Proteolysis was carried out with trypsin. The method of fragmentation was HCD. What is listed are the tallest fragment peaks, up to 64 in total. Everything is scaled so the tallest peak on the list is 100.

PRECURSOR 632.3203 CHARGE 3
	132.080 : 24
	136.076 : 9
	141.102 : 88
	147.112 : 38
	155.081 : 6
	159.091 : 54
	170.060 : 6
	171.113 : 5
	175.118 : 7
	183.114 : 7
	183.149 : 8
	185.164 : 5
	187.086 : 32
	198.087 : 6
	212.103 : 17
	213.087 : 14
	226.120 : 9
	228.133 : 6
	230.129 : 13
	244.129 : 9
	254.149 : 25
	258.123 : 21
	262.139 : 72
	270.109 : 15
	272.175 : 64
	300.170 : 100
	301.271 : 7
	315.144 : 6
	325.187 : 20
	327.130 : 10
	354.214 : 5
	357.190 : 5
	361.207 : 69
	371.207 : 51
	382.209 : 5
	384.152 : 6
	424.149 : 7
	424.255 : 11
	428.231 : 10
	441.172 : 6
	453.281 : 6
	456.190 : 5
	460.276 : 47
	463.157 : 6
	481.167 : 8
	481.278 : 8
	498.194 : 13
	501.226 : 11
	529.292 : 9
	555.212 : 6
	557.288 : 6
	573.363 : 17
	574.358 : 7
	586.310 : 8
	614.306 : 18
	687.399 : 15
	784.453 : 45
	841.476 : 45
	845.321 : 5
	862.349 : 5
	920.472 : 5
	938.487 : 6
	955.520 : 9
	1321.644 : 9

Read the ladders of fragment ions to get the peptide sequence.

The precursor has m/z 632.3203 and charge 3+, which gives a neutral mass of 1893.939 Da.

Start at 19.018 (water plus a proton) and follow the y series from the C-terminus:
y1 147.112: +128.094 = K
y2 262.139: +115.027 = D
y3 361.207: +99.068 = V
y4 460.276: +99.069 = V
y5 573.363: +113.087 = L/I
y6 687.399: +114.036 = N
y7 784.453: +97.054 = P
y8 841.476: +57.023 = G
y9 955.520: +114.044 = N
From the last y ion up to MH+: 939.43 = an unassigned stretch

b ladder as read from the N-terminus, with a proton (1.007) as the base:
b2 300.170: +299.163 = a gap that may be L/I + W (this step gives no order)
b3 371.207: +71.037 = A
b4 557.288: +186.081 = W
b5 614.306: +57.018 = G

Between the cleavages of b 614.306 and y 955.520, by the precursor mass: 326.13 = a gap consistent with Y + Y

Reading, N- to C-terminus: [gap 299.163]AWG[gap 326.13]NGPNLVVDK (unresolved stretches are given as masses). I and L are not distinguished.

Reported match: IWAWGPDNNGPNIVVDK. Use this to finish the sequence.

299.163: IW, 299.163 by calculation
326.13: PDN, 326.123 by calculation
The whole peptide comes to 1893.937 Da, against 1893.939 measured.

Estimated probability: 0.99
Explained peaks:
300.17 b2
262.14 y2
361.21 y3
272.18 a2
159.09 imm(W)
371.21 b3
460.28 y4
784.45 y7
841.48 y8
147.11 y1
258.12 int(WA)
325.19 int(PNI)
614.31 b5
212.10 int(PN)
573.36 y5
687.40 y6
270.11 int(GPD)
213.09 int(PD)
230.13 int(WA-CO)
498.19 int(PDNNG)
424.26 int(PNIV)
501.23 int(WAWG)
327.13 int(PDN)
955.52 y9
244.13 y2-H2O
529.29 a4
1321.64 y13-NH3
586.31 a5
155.08 int(GP)
938.49 y9-NH3
384.15 int(GPDN)
315.14 int(AWG)
557.29 b4
441.17 int(PDNN)
228.13 int(NI)
456.19 int(WGPD)
382.21 int(GPNI)